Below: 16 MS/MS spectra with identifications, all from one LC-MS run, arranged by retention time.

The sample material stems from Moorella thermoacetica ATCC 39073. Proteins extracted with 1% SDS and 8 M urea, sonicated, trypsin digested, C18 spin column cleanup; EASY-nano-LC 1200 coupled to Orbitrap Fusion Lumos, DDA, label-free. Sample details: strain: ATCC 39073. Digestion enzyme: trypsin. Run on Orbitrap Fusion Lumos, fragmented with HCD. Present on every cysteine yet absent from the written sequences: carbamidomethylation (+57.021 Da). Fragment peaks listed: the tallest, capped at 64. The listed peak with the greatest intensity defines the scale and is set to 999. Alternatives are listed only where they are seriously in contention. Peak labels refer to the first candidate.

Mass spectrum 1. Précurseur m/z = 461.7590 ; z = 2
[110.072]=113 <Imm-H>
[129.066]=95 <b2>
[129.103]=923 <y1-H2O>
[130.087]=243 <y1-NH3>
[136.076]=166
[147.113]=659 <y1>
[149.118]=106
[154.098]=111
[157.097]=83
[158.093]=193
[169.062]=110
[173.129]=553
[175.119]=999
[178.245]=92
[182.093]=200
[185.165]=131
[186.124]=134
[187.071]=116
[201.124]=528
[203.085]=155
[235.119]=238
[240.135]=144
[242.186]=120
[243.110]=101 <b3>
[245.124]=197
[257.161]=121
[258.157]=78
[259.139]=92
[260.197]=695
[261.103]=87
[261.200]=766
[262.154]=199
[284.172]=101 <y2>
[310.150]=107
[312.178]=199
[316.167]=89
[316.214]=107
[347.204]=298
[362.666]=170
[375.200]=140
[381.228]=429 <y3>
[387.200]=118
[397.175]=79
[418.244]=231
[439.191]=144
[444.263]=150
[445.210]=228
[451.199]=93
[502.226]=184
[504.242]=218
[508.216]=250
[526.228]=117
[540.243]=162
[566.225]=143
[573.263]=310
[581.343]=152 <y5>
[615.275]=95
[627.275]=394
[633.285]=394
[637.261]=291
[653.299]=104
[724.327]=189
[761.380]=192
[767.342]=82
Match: GANVTVPHK
Estimated confidence: 90%
Mass error: +0.3 ppm

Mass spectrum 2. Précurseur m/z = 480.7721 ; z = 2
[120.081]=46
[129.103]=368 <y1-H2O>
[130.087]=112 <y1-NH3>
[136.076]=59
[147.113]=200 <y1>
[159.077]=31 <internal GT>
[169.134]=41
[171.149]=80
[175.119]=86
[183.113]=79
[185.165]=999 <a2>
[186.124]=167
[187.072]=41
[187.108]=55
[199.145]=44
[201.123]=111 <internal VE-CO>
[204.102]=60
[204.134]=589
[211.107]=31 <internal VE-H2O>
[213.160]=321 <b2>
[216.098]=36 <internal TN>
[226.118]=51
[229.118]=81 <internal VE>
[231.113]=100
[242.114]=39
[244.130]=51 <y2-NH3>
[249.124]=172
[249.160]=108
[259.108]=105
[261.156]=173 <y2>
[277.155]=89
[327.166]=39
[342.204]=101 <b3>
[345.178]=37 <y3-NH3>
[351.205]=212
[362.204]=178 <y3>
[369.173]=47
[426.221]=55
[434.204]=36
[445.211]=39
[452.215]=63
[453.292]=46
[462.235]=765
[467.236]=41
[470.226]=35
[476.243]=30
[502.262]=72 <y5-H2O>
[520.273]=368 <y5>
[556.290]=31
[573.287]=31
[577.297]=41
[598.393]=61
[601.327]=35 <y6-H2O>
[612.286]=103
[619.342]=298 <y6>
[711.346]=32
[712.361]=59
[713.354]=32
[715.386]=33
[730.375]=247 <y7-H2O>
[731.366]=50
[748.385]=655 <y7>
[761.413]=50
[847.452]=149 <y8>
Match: LVEVGTTNK
Estimated confidence: 99%
Mass error: +0.9 ppm

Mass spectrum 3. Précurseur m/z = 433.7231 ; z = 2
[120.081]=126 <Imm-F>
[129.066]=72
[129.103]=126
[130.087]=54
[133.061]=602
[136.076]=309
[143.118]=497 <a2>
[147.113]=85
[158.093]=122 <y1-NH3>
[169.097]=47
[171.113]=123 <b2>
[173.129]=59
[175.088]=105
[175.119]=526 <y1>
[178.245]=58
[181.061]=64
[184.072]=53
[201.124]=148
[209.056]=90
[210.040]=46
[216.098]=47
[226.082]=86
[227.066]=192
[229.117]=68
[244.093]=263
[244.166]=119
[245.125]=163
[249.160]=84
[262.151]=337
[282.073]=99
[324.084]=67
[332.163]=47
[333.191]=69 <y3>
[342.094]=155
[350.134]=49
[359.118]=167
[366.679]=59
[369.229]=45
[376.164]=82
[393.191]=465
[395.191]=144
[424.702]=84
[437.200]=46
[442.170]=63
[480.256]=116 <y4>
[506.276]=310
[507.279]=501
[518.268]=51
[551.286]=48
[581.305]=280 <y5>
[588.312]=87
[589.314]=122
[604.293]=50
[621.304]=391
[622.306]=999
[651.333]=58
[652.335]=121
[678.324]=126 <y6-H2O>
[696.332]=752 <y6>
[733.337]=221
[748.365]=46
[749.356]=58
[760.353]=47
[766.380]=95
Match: AVDTFSAR
Estimated confidence: 98%
Mass error: +2.6 ppm
Likely interfering peptide: DQDIMSR (2+), giving b2 244.093, y2 262.151, b3 359.118, y3 393.191, y4 506.276, y5 621.304

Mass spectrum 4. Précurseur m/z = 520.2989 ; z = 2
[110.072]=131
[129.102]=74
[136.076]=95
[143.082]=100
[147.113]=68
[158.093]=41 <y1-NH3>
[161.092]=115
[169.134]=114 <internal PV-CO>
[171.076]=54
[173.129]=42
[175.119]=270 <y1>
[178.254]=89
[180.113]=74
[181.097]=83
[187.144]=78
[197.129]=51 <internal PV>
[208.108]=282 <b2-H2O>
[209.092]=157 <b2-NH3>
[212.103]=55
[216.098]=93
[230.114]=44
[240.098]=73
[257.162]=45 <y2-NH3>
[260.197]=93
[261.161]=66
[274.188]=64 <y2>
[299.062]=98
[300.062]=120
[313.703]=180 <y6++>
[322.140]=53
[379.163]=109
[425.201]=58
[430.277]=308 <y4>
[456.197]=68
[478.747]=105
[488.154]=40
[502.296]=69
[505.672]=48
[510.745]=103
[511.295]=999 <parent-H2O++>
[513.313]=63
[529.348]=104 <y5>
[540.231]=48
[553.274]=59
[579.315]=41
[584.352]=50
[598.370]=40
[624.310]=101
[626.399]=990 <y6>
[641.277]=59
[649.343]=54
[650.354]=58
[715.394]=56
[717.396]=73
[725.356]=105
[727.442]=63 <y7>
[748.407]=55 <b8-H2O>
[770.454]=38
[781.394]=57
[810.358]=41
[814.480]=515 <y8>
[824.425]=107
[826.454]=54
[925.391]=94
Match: QPSTPVGVVR
Estimated confidence: 99%
Mass error: +1.0 ppm

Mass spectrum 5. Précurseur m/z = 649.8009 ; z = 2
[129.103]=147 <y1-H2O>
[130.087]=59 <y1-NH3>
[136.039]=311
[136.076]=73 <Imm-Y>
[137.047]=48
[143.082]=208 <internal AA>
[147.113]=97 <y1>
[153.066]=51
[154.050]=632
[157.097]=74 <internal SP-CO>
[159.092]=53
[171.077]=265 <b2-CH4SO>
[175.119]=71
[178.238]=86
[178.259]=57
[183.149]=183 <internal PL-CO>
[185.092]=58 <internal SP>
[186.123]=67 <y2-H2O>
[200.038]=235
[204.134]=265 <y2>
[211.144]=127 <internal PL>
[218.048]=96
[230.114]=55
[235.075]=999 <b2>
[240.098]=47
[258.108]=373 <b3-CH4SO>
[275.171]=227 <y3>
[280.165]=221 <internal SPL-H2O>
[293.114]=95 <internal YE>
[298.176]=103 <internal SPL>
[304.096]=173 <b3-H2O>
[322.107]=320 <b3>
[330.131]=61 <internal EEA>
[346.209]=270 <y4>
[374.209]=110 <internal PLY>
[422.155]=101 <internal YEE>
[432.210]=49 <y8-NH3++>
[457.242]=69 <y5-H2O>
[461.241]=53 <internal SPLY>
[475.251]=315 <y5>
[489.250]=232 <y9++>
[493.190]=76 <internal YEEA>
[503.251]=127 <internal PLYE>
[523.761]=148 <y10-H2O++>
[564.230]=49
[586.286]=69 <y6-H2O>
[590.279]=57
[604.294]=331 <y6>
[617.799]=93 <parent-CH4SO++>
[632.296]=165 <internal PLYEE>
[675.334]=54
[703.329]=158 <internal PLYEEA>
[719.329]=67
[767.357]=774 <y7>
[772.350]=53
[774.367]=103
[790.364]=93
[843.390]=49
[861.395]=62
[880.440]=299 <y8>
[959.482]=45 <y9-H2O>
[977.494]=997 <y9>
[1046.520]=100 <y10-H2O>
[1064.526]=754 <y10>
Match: SM(ox)SPLYEEAAGK
Estimated confidence: 99%
Mass error: +0.9 ppm

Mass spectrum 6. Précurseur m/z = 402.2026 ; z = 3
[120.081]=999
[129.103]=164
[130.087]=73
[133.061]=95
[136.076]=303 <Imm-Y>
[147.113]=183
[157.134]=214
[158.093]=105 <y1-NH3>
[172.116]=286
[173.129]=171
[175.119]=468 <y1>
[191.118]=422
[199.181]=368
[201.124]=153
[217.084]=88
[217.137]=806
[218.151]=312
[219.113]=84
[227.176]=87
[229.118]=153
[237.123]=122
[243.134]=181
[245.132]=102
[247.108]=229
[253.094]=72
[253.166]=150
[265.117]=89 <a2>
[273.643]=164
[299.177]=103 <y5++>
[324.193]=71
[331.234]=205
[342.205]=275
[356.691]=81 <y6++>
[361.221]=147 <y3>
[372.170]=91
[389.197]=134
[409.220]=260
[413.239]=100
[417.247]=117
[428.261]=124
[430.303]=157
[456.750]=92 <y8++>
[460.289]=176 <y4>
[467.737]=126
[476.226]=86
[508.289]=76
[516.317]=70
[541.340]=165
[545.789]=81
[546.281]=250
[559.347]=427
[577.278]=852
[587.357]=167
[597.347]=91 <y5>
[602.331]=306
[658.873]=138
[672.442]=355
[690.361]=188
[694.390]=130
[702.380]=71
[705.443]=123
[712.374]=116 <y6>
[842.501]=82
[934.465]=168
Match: EYSLDHVVSR
Estimated confidence: 90%
Mass error: -2.0 ppm
Likely interfering peptide: AFAIIRPPGHHSFR (4+), giving b2 219.113, y3 409.220, b5 516.317, y4 546.281, y8 934.465

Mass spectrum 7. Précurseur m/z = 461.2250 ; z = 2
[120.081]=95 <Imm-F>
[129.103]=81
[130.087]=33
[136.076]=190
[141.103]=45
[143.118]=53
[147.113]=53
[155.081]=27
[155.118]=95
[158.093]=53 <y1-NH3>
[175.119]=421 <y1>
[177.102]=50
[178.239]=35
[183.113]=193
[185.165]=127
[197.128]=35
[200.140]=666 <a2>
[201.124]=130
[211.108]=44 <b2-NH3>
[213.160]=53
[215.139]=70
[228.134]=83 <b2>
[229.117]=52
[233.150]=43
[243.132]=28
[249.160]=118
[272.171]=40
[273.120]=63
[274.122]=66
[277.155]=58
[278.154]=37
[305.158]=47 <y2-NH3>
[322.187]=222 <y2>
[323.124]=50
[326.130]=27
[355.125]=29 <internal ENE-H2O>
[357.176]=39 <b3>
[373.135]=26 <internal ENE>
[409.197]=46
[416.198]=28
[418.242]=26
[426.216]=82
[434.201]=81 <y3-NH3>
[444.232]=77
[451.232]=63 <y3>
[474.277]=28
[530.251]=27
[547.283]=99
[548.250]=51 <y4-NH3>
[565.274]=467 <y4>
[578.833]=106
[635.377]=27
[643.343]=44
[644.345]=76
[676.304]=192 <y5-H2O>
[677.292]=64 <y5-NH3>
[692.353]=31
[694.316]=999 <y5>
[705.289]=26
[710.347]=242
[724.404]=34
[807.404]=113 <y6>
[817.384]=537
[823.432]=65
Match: NLENEFR
Estimated confidence: 99%
Mass error: +0.3 ppm
Protein match: Transcriptional regulator, LacI family (Moth_0629, Q2RKT1)
Location: 103-109
Protein's organism: Moorella thermoacetica

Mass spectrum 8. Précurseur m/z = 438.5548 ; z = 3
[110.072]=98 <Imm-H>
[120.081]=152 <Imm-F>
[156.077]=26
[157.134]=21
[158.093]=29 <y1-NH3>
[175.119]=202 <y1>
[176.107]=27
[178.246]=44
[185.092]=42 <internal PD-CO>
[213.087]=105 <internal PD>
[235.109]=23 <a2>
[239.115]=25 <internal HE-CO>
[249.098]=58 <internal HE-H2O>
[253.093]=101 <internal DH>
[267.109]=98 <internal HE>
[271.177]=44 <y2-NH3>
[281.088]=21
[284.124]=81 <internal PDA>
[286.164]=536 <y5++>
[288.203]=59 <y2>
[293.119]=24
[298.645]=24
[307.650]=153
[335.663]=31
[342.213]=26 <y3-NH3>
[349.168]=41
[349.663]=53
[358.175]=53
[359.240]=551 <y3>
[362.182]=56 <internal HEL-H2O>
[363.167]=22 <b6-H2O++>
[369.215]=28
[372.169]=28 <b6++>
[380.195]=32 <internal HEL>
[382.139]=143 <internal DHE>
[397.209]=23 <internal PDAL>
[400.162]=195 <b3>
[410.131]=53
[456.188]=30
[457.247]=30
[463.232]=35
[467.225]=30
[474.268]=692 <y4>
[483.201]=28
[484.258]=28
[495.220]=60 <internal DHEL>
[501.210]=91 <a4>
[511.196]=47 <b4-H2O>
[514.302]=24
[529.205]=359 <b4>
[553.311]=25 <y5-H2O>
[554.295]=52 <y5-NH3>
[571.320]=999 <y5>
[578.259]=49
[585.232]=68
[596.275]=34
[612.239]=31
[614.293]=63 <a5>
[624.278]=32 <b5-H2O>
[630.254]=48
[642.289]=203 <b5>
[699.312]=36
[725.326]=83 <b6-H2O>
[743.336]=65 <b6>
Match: FDHELTPDALR
Estimated confidence: 99%
Mass error: +1.1 ppm

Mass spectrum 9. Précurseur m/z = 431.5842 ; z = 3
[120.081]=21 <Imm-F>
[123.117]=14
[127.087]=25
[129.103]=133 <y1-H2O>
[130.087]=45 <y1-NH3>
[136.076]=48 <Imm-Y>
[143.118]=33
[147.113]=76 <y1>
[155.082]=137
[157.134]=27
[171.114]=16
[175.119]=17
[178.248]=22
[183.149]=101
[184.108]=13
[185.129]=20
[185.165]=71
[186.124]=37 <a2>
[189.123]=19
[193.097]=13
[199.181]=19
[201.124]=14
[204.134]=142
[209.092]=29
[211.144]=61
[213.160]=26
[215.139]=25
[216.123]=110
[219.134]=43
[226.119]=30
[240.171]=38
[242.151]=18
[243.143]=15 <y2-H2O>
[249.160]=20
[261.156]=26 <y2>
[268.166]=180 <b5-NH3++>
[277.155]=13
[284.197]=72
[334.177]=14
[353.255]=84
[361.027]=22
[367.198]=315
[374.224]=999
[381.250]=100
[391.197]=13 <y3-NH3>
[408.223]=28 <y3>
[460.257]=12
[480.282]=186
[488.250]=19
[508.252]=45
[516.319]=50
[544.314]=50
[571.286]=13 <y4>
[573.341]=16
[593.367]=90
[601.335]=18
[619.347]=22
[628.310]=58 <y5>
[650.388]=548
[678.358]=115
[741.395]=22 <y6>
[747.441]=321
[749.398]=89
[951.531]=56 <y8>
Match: VNKPLLGYFNK
Estimated confidence: 90%
Mass error: +1.5 ppm
Likely interfering peptide: LPGIIYGK (2+), giving y2 204.134, b2 211.144, y3 367.198, b4 381.250, y4 480.282, y5 593.367, y6 650.388, y7 747.441

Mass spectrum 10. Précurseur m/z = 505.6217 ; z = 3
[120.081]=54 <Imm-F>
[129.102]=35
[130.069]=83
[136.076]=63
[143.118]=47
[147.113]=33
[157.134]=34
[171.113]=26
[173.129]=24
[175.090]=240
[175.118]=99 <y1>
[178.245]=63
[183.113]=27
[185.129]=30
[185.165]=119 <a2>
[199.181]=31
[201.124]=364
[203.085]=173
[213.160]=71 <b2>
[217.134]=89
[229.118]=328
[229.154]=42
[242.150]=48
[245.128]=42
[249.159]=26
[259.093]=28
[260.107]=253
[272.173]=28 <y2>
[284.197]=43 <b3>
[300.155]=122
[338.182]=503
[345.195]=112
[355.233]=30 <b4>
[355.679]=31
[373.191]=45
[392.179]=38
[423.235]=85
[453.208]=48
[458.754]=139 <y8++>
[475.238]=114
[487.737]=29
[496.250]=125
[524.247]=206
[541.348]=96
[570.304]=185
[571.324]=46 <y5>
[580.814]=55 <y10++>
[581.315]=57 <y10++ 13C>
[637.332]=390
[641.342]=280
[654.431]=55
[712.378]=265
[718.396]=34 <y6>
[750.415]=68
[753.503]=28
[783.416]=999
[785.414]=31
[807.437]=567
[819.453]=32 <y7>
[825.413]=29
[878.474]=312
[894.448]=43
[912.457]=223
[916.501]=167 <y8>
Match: VLAAPFPTFGNKPR
Estimated confidence: 90%
Mass error: +1.8 ppm
Protein match: Carbohydrate ABC transporter substrate-binding protein, CUT1 family (Moth_1484, Q2RIE5)
Location: 304-317
Protein's organism: Moorella thermoacetica
Likely interfering peptide: MAGLLADYR (2+), giving b2 203.085, b3 260.107, y2 338.182, b4 373.191, y3 453.208, y4 524.247, y5 637.332, y6 750.415, y7 807.437, y8 878.474

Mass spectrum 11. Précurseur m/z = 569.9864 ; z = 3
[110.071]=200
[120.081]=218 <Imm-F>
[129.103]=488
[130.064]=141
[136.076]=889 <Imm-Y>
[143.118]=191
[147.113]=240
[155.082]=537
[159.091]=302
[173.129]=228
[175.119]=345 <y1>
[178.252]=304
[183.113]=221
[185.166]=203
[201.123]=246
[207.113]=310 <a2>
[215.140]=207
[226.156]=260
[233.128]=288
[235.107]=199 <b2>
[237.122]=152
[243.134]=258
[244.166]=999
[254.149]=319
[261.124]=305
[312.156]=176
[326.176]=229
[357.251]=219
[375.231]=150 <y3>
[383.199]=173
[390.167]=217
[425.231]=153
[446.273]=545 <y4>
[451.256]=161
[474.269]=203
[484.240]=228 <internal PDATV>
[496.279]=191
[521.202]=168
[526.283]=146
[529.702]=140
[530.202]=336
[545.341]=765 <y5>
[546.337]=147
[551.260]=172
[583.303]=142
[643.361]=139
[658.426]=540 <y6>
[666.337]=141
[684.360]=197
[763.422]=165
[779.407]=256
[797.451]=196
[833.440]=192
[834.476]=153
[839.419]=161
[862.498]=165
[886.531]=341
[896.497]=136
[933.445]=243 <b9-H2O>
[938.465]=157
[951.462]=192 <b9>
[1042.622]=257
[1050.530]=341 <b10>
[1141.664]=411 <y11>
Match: YAGFKPDATVIVATVR
Estimated confidence: 99%
Mass error: +1.1 ppm

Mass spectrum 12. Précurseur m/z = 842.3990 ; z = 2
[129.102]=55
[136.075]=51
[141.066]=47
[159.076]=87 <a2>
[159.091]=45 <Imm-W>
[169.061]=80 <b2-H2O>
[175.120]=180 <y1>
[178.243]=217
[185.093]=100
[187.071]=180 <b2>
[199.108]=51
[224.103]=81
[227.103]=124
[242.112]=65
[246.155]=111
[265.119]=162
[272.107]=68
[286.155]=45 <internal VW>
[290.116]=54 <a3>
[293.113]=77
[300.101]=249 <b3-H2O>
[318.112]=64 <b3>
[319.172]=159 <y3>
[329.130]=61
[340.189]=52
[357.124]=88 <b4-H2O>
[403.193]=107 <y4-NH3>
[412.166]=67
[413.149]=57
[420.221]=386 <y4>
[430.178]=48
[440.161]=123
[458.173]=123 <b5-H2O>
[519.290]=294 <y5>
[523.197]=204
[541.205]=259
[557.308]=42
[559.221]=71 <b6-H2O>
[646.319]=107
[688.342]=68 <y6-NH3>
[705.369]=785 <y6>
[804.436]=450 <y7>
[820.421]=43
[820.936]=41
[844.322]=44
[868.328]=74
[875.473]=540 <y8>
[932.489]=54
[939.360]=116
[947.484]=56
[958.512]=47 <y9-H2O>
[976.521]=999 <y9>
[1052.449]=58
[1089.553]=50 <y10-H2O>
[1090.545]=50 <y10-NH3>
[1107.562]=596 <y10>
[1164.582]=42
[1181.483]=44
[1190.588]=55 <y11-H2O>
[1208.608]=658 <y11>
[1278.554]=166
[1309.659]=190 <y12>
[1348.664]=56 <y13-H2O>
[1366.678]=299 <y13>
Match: EGMGTTMTAVWVTGSR
Estimated confidence: 99%
Mass error: +4.6 ppm

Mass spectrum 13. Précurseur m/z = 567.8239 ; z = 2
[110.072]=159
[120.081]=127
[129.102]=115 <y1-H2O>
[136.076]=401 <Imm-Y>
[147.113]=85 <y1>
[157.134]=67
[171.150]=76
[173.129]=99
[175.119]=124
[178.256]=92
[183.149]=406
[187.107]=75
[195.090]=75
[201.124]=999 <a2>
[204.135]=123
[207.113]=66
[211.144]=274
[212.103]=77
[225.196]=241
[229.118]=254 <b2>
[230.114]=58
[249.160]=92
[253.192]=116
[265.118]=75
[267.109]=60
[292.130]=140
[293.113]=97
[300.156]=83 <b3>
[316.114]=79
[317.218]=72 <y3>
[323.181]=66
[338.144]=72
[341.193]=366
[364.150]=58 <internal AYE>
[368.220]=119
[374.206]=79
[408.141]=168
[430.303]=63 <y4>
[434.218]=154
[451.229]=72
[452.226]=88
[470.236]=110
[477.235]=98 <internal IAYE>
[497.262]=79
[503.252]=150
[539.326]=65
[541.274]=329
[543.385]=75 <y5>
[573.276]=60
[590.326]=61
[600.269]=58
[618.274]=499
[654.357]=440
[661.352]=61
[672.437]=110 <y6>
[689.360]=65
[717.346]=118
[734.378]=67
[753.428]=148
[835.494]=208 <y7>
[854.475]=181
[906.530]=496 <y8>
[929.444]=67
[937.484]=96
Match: DIAYELLAVK
Estimated confidence: 99%
Mass error: +0.0 ppm

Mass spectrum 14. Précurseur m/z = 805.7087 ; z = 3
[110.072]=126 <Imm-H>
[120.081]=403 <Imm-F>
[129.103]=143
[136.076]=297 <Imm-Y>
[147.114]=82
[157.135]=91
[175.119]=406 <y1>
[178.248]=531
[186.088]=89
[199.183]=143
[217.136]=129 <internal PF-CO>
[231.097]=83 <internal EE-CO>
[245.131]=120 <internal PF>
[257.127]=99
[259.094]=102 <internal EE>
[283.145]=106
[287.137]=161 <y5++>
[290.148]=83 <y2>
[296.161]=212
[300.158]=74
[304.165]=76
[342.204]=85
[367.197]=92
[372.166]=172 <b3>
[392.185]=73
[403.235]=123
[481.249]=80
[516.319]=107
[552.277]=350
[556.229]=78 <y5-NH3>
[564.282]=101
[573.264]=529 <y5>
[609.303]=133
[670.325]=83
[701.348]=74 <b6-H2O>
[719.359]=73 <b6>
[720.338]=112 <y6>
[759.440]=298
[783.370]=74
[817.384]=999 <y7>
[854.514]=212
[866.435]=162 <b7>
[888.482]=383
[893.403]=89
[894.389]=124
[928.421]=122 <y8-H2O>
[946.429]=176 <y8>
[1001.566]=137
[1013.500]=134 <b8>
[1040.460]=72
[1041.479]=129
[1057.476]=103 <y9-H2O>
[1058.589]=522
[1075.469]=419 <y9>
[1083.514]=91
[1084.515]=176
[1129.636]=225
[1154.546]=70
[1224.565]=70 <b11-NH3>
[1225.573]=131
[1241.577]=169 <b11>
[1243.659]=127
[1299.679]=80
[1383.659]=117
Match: YAHVTFFFNGGVEEPFPGEDR
Estimated confidence: 99%
Mass error: +3.1 ppm

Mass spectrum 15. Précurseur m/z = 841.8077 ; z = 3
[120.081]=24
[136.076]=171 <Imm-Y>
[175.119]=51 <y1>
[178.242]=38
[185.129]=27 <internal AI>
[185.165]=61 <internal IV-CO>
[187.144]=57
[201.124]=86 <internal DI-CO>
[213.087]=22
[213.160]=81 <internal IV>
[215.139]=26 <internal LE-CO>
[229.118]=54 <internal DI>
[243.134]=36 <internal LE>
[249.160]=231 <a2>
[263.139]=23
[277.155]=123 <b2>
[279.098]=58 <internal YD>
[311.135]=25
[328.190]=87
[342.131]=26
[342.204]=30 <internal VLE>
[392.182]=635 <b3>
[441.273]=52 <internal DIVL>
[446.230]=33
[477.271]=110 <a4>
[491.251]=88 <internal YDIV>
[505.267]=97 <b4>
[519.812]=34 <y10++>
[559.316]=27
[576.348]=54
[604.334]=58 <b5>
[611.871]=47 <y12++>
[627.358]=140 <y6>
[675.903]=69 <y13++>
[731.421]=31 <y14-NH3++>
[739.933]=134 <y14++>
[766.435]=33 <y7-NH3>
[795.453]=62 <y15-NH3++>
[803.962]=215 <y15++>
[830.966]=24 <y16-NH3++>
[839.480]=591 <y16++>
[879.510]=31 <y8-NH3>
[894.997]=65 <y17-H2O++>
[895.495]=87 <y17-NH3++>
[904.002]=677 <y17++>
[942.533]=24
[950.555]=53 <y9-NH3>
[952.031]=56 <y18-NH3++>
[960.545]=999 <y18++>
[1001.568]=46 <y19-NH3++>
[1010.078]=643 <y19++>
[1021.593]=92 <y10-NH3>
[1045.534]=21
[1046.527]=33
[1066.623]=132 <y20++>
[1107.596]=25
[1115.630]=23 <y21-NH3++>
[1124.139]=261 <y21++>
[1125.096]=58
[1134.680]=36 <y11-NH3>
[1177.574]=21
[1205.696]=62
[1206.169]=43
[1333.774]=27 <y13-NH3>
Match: LYDIVLEAQQQAIAALRPGIQGR
Estimated confidence: 99%
Mass error: +1.7 ppm

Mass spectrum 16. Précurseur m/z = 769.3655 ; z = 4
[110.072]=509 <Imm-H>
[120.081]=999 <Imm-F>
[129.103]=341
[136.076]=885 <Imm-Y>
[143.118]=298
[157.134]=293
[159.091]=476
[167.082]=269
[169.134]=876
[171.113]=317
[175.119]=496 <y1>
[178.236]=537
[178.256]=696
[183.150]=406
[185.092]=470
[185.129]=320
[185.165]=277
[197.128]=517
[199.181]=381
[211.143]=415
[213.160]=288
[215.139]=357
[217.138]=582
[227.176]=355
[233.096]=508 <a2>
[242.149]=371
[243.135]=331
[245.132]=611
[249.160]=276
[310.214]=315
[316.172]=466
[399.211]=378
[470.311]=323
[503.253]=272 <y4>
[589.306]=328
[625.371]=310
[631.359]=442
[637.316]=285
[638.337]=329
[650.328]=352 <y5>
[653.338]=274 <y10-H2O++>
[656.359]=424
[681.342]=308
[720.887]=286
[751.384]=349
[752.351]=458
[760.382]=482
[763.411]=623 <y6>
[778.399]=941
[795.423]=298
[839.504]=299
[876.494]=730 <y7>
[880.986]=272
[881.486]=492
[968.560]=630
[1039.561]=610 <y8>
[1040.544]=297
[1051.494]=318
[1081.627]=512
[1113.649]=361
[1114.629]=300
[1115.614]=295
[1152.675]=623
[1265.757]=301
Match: EMLDSYQDFSGHLLDFHYLLFDVNR
Estimated confidence: 90%
Mass error: +1.6 ppm
Likely interfering peptide: IMAVLQQEQLAIETLLLHSR (3+), giving b2 245.132, b3 316.172, y3 399.211, y10 1152.675, y11 1265.757